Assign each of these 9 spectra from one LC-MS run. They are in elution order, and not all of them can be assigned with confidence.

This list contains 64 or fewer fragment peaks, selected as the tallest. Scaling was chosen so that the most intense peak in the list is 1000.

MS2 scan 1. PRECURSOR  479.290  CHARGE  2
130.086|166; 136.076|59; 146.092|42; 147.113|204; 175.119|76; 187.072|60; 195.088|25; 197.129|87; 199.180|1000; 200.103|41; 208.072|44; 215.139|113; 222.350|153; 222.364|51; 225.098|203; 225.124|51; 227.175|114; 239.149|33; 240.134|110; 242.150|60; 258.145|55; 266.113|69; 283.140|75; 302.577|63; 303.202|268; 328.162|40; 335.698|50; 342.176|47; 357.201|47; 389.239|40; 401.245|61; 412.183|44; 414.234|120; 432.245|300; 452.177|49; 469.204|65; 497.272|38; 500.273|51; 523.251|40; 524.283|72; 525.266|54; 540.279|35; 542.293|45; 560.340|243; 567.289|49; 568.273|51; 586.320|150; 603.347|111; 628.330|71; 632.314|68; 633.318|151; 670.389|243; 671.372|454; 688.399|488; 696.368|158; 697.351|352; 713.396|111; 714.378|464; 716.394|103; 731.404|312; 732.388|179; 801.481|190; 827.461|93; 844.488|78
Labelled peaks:
147.113 → y1
303.202 → y3
432.245 → y4
603.347 → y5
731.404 → y6
844.488 → y7
227.175 → b2
130.086 → y1-17
414.234 → y4-18
586.320 → y5-17
713.396 → y6-18
714.378 → y6-17
357.201 → y6-18^2
827.461 → y7-17
199.180 → a2
187.072 → internal EG
242.150 → internal IQ
542.293 → internal IQK[Carbamyl]E
Ranking:
* LIQK[Carbamyl]EGVK: 0.75
* [Carbamyl]-LIQKEGVK: 0.15
Same sequence; the site is what is uncertain.

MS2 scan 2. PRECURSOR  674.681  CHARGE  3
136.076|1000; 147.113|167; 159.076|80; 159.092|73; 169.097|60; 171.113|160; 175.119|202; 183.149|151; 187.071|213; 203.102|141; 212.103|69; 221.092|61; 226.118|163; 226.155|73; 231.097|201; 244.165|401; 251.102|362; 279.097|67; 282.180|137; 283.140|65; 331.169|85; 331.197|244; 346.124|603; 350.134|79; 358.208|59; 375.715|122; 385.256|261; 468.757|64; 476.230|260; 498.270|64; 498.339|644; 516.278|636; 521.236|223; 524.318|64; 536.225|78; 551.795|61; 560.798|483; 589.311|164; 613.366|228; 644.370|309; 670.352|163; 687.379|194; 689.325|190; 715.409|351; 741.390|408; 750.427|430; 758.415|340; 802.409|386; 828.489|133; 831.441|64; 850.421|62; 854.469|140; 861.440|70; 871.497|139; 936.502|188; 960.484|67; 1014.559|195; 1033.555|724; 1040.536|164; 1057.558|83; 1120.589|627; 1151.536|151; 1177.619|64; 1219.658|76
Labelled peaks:
147.113 → y1
244.165 → y2
331.197 → y3
516.278 → y5
644.370 → y6
715.409 → y7
358.208 → y7^2
828.489 → y8
1014.559 → y10
1177.619 → y11
589.311 → y11^2
226.155 → y2-18
498.270 → y5-18
350.134 → internal YGE
136.076 → imm. Y
Ranking:
* FEKNPDLYGELAKGQSPK picked at isotope +1: 0.75
* FEKN[Deamidated]PDLYGELAKGQSPK: 0.20
The 1 Da shift has two readings: isotope or deamidation.

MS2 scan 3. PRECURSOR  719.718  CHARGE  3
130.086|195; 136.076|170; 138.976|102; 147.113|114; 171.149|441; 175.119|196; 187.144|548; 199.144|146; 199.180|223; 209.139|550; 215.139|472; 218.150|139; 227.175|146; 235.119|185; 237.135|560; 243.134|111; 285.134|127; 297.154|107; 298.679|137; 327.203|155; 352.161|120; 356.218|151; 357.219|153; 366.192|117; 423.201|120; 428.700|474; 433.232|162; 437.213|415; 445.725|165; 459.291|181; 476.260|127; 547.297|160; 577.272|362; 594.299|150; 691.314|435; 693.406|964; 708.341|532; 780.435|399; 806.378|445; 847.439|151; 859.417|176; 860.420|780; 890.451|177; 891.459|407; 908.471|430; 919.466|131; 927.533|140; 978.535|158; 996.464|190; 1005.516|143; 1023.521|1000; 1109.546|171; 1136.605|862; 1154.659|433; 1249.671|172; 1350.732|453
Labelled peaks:
147.113 → y1
218.150 → y2
459.291 → y4
298.679 → y5^2
693.406 → y6
780.435 → y7
1023.521 → y9
1136.605 → y10
1350.732 → y12
237.135 → b2
352.161 → b3
423.201 → b4
594.299 → b5
708.341 → b6
130.086 → y1-17
891.459 → y8-17
1005.516 → y9-18
577.272 → b5-17
691.314 → b6-17
890.451 → b8-18
445.725 → b8-18^2
209.139 → a2
187.144 → internal TI-28
199.180 → internal IL-28
215.139 → internal TI
227.175 → internal IL
235.119 → internal PH
476.260 → internal PHQL
547.297 → internal PHQLA
Ranking:
* HVDAK[Carbamyl]NVTILDQSPHQLAK: 0.90

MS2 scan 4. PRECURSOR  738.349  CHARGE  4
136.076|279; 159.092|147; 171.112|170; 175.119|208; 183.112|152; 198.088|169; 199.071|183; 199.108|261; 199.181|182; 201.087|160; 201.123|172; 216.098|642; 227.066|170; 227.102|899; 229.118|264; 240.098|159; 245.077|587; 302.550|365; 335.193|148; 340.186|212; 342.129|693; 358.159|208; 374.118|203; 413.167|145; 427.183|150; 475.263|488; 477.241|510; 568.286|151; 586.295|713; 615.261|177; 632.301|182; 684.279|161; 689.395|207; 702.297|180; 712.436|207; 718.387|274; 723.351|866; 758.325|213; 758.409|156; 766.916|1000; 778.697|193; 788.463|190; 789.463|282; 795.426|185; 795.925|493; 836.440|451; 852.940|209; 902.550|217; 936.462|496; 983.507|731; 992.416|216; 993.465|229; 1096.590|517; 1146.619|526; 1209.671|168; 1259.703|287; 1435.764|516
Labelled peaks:
335.193 → y3
586.295 → y6
723.351 → y7
836.440 → y8
983.507 → y9
1096.590 → y10
1209.671 → y11
1435.764 → y13
718.387 → y13^2
766.916 → y14^2
795.426 → y15^2
852.940 → y16^2
229.118 → b2
358.159 → b3
615.261 → b5
702.297 → b6
159.092 → y3-18^2
568.286 → y6-18
758.409 → y14-17^2
684.279 → b6-18
201.123 → a2
198.088 → internal QS-18
199.108 → internal PE-28
201.087 → internal AE
216.098 → internal QS
227.066 → internal DE-18
227.102 → internal PE
245.077 → internal DE
340.186 → internal PEL
342.129 → internal PED
374.118 → internal DEE
413.167 → internal PEDA
795.925 → y15^2+i
Ranking:
* IDEEQSPEDAEDGPPELLFIHGGHTSK picked at isotope +3: 0.99

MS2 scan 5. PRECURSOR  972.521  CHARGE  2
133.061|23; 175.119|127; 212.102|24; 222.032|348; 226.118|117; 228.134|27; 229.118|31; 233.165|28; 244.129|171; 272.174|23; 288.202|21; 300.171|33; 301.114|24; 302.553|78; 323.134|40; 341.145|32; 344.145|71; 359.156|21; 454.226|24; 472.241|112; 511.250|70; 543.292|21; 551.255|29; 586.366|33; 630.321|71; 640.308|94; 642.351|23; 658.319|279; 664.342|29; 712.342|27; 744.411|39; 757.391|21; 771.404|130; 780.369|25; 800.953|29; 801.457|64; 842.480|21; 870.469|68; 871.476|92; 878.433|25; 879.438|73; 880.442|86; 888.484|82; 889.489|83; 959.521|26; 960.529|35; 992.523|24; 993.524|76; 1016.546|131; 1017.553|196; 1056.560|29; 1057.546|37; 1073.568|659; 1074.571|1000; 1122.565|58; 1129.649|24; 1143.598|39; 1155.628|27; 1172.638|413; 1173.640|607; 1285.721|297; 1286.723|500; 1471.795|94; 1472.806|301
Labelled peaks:
175.119 → y1
288.202 → y2
586.366 → y6
801.457 → y8
888.484 → y9
959.521 → y10
1016.546 → y11
1073.568 → y12
1172.638 → y13
1285.721 → y14
1471.795 → y15
229.118 → b2
344.145 → b3
472.241 → b4
658.319 → b5
771.404 → b6
870.469 → b7
454.226 → b4-18
640.308 → b5-18
630.321 → a5
842.480 → a7
359.156 → internal DDK
543.292 → internal DKWL
871.476 → b7+i
889.489 → y9+i
960.529 → y10+i
1017.553 → y11+i
1074.571 → y12+i
1173.640 → y13+i
1286.723 → y14+i
1472.806 → y15+i
Ranking:
* LDDKWLVGGASNTGGAILR picked at isotope +1: 0.99

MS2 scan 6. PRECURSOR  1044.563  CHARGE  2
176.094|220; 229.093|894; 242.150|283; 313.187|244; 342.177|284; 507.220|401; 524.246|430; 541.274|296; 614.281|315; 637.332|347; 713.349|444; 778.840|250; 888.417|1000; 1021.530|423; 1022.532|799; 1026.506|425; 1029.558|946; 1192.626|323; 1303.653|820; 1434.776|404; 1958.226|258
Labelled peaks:
1029.558 → y10
1192.626 → y11
229.093 → b3
342.177 → b4
541.274 → b6
1303.653 → y12-17
524.246 → b6-17
637.332 → b7-17
242.150 → internal LQ
313.187 → internal LQA
614.281 → internal PDTQTA
Ranking:
* NGGLQALIQYPDTQTAVVAK picked at isotope +1: 0.90

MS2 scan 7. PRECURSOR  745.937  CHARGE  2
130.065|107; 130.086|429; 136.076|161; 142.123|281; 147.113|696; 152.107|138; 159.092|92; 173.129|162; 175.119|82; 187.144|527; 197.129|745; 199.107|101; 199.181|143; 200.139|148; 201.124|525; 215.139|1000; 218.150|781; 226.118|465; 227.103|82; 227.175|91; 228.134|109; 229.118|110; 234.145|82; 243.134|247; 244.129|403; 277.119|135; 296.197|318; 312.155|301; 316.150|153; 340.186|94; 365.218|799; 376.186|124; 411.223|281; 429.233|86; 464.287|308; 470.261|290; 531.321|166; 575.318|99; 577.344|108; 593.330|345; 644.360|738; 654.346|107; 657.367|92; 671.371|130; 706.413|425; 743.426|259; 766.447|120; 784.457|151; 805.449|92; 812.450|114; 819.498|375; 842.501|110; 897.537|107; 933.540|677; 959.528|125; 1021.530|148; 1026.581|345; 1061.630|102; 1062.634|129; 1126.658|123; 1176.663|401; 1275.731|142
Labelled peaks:
147.113 → y1
218.150 → y2
365.218 → y3
464.287 → y4
593.330 → y5
706.413 → y6
819.498 → y7
933.540 → y8
1061.630 → y9
531.321 → y9^2
1176.663 → y10
1275.731 → y11
215.139 → b2
429.233 → b4
671.371 → b6
784.457 → b7
897.537 → b8
1026.581 → b9
130.086 → y1-17
200.139 → y2-18
201.124 → y2-17
575.318 → y5-18
197.129 → b2-18
296.197 → b3-18
411.223 → b4-18
654.346 → b6-17
766.447 → b7-18
187.144 → a2
199.181 → internal LI-28
227.175 → internal LI
228.134 → internal NL
229.118 → internal EV
243.134 → internal IE
244.129 → internal DK
316.150 → internal TVD
376.186 → internal EVF
470.261 → internal NLIE
1062.634 → y9+i
Ranking:
* LTVDKNLIEVFAK picked at isotope +1: 0.99

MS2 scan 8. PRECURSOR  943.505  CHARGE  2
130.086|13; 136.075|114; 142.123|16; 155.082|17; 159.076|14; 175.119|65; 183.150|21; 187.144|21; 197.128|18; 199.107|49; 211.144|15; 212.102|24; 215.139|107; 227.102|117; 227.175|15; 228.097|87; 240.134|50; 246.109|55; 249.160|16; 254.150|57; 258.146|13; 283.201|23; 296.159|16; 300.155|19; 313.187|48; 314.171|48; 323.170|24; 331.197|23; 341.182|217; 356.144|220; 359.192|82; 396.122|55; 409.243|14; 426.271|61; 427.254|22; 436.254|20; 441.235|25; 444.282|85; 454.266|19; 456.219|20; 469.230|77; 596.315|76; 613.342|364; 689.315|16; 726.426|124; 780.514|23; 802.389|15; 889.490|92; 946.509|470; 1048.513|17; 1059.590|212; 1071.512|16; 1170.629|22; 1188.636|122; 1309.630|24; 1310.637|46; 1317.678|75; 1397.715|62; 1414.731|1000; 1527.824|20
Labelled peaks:
175.119 → y1
613.342 → y5
726.426 → y6
889.490 → y7
946.509 → y8
1059.590 → y9
1188.636 → y10
1317.678 → y11
1414.731 → y12
1527.824 → y13
215.139 → b2
359.192 → b4
596.315 → y5-17
1170.629 → y10-18
1397.715 → y12-17
197.128 → b2-18
254.150 → b3-18
341.182 → b4-18
454.266 → b5-18
187.144 → a2
331.197 → a4
159.076 → internal TG
183.150 → internal LP-28
199.107 → internal PE-28
211.144 → internal LP
212.102 → internal PN
227.102 → internal PE
228.097 → internal TGS-18
240.134 → internal GSL-18
246.109 → internal TGS
258.146 → internal GSL
300.155 → internal EIG
356.144 → internal PEE
469.230 → internal LPEE
689.315 → internal PEEIGY
136.075 → imm. Y
Ranking:
* LTGSLPEEIGYLPNLNR: 0.99

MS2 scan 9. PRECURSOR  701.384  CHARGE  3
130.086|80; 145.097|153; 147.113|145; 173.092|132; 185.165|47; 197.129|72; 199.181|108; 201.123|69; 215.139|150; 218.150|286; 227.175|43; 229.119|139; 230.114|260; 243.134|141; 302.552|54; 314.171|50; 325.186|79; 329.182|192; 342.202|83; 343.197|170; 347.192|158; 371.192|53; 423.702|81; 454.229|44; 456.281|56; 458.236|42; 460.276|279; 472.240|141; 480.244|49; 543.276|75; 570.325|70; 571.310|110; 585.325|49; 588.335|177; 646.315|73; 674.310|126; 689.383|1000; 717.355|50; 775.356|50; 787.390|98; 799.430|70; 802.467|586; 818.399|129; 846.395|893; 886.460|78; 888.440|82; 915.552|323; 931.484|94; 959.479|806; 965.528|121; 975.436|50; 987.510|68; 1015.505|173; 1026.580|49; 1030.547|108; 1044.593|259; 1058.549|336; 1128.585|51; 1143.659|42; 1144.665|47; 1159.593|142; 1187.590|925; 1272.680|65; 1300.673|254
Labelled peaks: nothing assigned
Ranking: no peptide assigned

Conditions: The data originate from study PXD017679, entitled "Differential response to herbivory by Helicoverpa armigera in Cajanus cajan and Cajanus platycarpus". The material is from Cajanus cajan. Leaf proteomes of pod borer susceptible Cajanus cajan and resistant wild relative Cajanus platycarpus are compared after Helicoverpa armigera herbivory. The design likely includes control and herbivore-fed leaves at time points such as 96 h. Sample conditions: material: leaf. The digesting enzyme was trypsin. Instrument = Q Exactive HF.